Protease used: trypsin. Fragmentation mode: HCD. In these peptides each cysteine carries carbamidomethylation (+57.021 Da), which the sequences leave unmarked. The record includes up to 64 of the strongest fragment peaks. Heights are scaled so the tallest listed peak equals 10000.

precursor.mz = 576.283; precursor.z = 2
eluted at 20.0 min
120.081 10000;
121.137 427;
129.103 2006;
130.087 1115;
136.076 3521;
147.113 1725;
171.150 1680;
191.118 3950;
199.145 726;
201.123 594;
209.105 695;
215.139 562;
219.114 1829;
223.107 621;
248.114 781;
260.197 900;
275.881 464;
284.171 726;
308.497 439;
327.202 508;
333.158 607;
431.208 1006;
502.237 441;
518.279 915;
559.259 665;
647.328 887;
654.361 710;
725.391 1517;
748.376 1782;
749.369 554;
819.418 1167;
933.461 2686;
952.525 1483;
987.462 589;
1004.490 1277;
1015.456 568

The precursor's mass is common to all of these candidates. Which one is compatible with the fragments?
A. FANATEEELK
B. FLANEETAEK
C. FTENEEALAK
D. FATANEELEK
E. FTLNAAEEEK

Result: A, FANATEEELK. A count of matched b and y ions gives 10 for A, 2 for B, 2 for C, 6 for D and 2 for E.

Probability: 0.99
What each peak is:
- y1, 147.113
- y2, 260.197
- y4, 518.279
- y5, 647.328
- y6, 748.376
- y7, 819.418
- y8, 933.461
- y9, 1004.490
- b2, 219.114
- b3, 333.158
- y1-H2O, 129.103
- y1-NH3, 130.087
- y9-NH3, 987.462
- a2, 191.118
- imm(F), 120.081